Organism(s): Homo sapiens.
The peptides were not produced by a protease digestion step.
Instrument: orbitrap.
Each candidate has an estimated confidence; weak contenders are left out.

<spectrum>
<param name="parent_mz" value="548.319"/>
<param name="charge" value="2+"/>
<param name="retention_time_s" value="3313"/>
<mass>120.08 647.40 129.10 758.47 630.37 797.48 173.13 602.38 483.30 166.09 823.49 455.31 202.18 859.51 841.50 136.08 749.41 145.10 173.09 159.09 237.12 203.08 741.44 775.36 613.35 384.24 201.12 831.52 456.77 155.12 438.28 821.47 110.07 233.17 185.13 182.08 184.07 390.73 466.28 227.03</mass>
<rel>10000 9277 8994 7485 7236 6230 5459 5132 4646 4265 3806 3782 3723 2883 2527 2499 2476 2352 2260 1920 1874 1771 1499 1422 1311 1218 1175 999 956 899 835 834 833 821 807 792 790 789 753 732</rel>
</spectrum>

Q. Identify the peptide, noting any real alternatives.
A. {"RINVFKTAF": 0.99}

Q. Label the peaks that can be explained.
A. 120.08 F immonium, 166.09 y1, 237.12 y2, 384.24 b3, 455.31 a4, 456.77 b8-H2O^2, 466.28 b4-NH3, 483.30 b4, 602.38 a5, 630.37 b5, 741.44 b6-NH3, 758.47 b6, 831.52 a7, 841.50 b7-H2O, 859.51 b7

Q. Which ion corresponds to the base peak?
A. Assignment for m/z 120.08: F immonium, i.e. the immonium ion of phenylalanine.